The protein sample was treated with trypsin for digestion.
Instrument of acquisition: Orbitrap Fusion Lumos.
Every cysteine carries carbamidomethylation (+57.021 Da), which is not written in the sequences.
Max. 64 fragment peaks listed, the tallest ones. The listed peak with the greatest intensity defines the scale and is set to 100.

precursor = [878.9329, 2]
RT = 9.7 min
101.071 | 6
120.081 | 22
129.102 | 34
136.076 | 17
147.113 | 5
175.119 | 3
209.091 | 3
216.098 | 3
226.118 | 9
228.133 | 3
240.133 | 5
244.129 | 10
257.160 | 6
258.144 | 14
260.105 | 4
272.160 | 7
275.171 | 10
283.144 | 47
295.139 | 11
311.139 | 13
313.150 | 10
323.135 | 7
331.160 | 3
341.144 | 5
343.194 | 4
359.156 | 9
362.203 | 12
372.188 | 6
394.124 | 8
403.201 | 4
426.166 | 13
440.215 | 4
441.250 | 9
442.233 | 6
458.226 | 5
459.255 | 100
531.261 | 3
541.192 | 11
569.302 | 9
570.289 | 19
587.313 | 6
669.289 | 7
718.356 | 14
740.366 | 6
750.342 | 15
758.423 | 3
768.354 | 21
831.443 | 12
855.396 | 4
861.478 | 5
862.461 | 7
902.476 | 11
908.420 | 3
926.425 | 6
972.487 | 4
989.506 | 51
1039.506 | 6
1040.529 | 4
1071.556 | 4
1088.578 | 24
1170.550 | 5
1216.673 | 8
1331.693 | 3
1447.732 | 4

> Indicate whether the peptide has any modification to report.
None to report.

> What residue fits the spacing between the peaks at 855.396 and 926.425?
For a gap of 71.029, the match is alanine (A), with residue mass 71.037.

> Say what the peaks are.
147.113	y1
275.171	y2
362.203	y3
459.255	y4
587.313	y5
718.356	y6
831.443	y7
902.476	y8
989.506	y9
1088.578	y10
1216.673	y11
1331.693	y12
311.139	b2
426.166	b3
541.192	b4
669.289	b5
768.354	b6
855.396	b7
926.425	b8
1039.506	b9
1170.550	b10
129.102	y1-18
257.160	y2-18
258.144	y2-17
441.250	y4-18
442.233	y4-17
569.302	y5-18
570.289	y5-17
972.487	y9-17
1071.556	y10-17
750.342	b6-18
908.420	b8-18
283.144	a2
740.366	a6
216.098	int SQ
226.118	int QP
244.129	int DK
260.105	int MQ
272.160	int SAL
295.139	int QPS-18
313.150	int QPS
359.156	int DDK
394.124	int YDD
403.201	int SALM
458.226	int DDKV
101.071	imm Q
120.081	imm F
136.076	imm Y

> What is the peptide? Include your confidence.
FYDDKVSALMQPSQK
Probability: 99%

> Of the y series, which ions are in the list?
y1, y2, y3, y4, y5, y6, y7, y8, y9, y10, y11 and y12.

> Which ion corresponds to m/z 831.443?
m/z 831.443 is y7: the last 7 residues (LMQPSQK), charge 1+.